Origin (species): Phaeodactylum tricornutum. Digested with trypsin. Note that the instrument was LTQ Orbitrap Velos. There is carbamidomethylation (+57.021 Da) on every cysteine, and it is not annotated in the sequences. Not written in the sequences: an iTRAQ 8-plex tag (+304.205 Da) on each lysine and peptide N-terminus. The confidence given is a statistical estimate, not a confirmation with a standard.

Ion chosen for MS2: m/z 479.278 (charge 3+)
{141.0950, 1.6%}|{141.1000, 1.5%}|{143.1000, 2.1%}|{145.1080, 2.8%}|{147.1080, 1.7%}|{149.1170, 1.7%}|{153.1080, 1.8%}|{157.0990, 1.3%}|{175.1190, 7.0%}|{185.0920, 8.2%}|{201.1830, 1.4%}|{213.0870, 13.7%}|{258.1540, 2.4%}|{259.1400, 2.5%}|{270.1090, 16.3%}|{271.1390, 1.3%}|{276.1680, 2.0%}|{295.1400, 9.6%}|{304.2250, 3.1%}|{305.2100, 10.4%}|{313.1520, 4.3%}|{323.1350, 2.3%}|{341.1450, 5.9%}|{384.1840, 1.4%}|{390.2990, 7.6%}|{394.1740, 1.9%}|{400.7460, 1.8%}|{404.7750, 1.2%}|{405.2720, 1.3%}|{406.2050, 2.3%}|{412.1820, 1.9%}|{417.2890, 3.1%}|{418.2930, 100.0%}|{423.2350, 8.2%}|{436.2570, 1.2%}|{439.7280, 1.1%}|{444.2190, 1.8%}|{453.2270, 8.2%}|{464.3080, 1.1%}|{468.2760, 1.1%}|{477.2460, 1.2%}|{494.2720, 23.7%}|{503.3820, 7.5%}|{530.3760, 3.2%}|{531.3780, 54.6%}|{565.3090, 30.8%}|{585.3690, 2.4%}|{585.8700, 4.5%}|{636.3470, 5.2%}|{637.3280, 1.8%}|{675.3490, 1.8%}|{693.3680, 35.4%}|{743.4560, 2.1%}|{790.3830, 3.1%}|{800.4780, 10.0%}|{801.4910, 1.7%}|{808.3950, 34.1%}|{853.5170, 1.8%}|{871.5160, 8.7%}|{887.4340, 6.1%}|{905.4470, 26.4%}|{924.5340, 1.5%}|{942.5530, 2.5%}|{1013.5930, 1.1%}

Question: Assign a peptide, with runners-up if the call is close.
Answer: LIPDGAAAFTR
Match confidence: 99%

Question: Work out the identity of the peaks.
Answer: 175.1190 -> y_1, 185.0920 -> int PD-CO, 213.0870 -> int PD, 258.1540 -> y_2-H2O, 259.1400 -> y_2-NH3, 270.1090 -> int PDG, 271.1390 -> int GAAA, 276.1680 -> y_2, 305.2100 -> cleaved tag, 341.1450 -> int PDGA, 390.2990 -> a_1, 406.2050 -> y_3-NH3, 412.1820 -> int PDGAA, 418.2930 -> b_1, 423.2350 -> y_3, 444.2190 -> y_9-H2O^2, 453.2270 -> y_9^2, 477.2460 -> y_4-NH3, 494.2720 -> y_4, 503.3820 -> a_2, 531.3780 -> b_2, 565.3090 -> y_5, 636.3470 -> y_6, 693.3680 -> y_7, 743.4560 -> b_4, 790.3830 -> y_8-H2O, 800.4780 -> b_5, 808.3950 -> y_8, 871.5160 -> b_6, 887.4340 -> y_9-H2O, 905.4470 -> y_9, 942.5530 -> b_7, 1013.5930 -> b_8